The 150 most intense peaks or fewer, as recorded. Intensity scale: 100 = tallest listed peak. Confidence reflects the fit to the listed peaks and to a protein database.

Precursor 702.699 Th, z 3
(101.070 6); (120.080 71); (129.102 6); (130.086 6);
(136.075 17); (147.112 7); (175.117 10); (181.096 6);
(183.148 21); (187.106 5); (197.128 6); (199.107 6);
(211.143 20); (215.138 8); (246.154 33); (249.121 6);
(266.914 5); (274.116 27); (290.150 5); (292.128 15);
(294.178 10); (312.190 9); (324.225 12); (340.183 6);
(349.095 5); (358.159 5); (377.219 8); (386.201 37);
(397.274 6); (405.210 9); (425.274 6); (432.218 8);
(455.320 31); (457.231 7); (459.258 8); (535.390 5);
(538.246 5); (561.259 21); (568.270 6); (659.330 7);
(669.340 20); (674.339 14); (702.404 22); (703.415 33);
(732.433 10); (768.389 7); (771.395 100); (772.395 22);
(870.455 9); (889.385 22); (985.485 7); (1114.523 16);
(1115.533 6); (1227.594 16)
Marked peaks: 120.080 is imm F, 136.075 is imm Y, 175.117 is y1, 181.096 is y3(2+), 183.148 is internal-PL-28, 197.128 is internal-VP, 199.107 is internal-PT, 211.143 is internal-PL, 215.138 is internal-TI, 246.154 is y2, 274.116 is b3-18, 292.128 is b3, 294.178 is internal-PTI-18, 312.190 is internal-PTI, 340.183 is internal-PLE, 358.159 is internal-IED, 386.201 is y7(2+), 405.210 is b4, 425.274 is internal-PTII, 432.218 is y4, 561.259 is y5, 568.270 is b5, 669.340 is internal-PTIIED, 674.339 is y6, 771.395 is y7, 772.395 is y7 M+1, 870.455 is y8, 985.485 is y9, 1114.523 is y10, 1115.533 is y10 M+1
Best match: GSFLYPTIIEDVPLEADAR - 99%
PTMs: none; Monoisotopic mass: 2105.0681 Da; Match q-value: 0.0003

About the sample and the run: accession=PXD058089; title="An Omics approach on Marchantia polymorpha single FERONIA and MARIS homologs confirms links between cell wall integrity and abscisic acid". In terms of species, the sample is from Marchantia polymorpha. Sample details: run type: fraction series; material: thallus with rhizoids; pooled conditions: Tak-1, Tak-2, Mpfer-1, Mpmri-1; extract: strong cation exchange fractionation; fraction: SCX fraction 6. Digestion of the proteins employed trypsin. The instrument was Q Exactive Plus, and the fragmentation method was HCD.